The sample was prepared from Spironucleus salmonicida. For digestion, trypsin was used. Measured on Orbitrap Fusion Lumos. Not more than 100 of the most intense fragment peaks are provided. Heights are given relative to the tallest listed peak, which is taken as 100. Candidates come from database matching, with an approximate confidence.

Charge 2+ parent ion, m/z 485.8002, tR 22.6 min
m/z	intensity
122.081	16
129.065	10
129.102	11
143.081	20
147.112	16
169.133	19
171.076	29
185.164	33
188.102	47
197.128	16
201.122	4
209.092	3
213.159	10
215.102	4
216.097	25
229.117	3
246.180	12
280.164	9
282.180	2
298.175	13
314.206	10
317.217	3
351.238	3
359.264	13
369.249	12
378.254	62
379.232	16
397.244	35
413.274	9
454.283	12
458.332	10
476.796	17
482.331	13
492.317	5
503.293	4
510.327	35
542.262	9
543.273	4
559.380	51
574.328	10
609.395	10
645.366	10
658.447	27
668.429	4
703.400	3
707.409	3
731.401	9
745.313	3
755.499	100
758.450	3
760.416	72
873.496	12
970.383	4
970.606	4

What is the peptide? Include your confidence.
NTPVTVIVK
Conf.: very strong

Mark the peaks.
129.102 [y1-H2O], 147.112 [y1], 169.133 [internal-PV-CO], 185.164 [internal-VI-CO], 188.102 [a2], 197.128 [internal-PV], 201.122 [internal-VT], 213.159 [internal-VI], 216.097 [b2], 246.180 [y2], 280.164 [internal-TPV-H2O], 298.175 [internal-TPV], 314.206 [internal-TVI], 359.264 [y3], 369.249 [y7-H2O²⁺], 378.254 [y7²⁺], 397.244 [internal-PVTV], 413.274 [internal-VTVI], 458.332 [y4], 476.796 [precursor-H2O²⁺], 510.327 [internal-PVTVI], 559.380 [y5], 609.395 [internal-PVTVIV], 658.447 [y6], 707.409 [b7-H2O], 755.499 [y7]

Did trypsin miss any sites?
Zero.

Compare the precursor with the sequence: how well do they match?
That is an error of 0.0 ppm, since the calculated m/z is 485.8002.